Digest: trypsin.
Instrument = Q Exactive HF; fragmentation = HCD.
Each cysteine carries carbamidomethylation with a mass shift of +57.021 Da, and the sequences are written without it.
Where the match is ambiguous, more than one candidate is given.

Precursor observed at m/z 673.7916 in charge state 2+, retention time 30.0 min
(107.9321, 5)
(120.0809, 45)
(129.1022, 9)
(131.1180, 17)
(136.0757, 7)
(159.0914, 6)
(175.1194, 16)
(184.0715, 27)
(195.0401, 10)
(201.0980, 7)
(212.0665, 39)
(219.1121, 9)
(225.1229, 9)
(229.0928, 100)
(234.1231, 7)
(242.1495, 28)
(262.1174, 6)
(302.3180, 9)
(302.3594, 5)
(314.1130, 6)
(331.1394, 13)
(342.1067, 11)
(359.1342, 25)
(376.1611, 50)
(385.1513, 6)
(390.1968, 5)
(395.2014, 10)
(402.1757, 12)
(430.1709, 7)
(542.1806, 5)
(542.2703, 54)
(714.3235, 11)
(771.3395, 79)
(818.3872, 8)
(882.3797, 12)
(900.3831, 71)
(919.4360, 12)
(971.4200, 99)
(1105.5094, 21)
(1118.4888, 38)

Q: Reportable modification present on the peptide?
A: No, none to report.

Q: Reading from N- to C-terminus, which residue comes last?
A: Arginine, written R.

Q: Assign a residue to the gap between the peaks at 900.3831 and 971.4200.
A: Observed difference: 71.0369. Matching residue: alanine (A). Residue mass: 71.0371.

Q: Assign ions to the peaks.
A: 175.1194 y1; 395.2014 y3; 542.2703 y4; 714.3235 y6; 771.3395 y7; 900.3831 y8; 971.4200 y9; 1118.4888 y10; 229.0928 b2; 376.1611 b3; 882.3797 y8-H2O; 212.0665 b2-NH3; 359.1342 b3-NH3; 430.1709 b4-NH3; 201.0980 a2; 219.1121 int. FA; 234.1231 int. NF-CO; 262.1174 int. NF; 120.0809 imm(F); 136.0757 imm(Y)

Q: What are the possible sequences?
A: NNFAEGGDFGYR
Chance of being right: 99%
Other candidates: none

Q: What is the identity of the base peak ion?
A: m/z 229.0928 is identified as b2, representing the first 2 residues (NN), charge 1+.

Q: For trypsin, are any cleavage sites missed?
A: No missed cleavages.